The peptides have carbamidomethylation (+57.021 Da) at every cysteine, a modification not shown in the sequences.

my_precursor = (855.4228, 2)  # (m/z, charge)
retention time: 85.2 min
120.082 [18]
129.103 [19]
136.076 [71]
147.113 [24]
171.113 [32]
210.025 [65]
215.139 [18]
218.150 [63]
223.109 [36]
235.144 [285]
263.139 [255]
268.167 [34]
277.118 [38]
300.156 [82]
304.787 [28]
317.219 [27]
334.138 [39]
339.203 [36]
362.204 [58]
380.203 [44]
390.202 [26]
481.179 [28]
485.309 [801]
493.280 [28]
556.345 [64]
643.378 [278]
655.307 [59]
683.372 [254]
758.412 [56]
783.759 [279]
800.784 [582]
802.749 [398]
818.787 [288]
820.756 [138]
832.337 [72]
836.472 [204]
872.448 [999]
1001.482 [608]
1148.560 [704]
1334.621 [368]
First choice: YVIGEFEGGDSAPAVAK, confident, 99%
Chemical formula: C77H116N18O26
Monoisotopic mass: 1708.8308 Da
Mass error: +0.1 ppm
Explained intensity: 65%
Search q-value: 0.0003
From protein: Uncharacterized protein (CHLRE_16g659350v5, A8J8L3)
Protein's organism: Chlamydomonas reinhardtii
Neutral mass: 1708.831 Da
Residues whose order the peaks leave open: Y1-V2, G4-E5, P13-A14
Marked peaks: 120.082 (imm F), 129.103 (y1-H2O), 136.076 (imm Y), 147.113 (y1), 171.113 (internal-IG), 218.150 (y2), 235.144 (a2), 263.139 (b2), 268.167 (internal-PAV), 277.118 (internal-EF), 300.156 (internal-IGE), 317.219 (y3), 334.138 (internal-GEF), 339.203 (internal-APAV), 485.309 (y5), 556.345 (y6), 643.378 (y7), 758.412 (y8), 872.448 (y10), 1001.482 (y11), 1148.560 (y12), 1334.621 (y14)

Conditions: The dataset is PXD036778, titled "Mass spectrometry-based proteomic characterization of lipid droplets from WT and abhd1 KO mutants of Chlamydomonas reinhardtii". Material from Chlamydomonas reinhardtii was analysed. Recorded for this sample: material: isolated lipid droplets; treatment: nitrogen starvation; genotype: abhd1-2 knockout. Digestion of the proteins employed trypsin. Instrument | Q Exactive HF.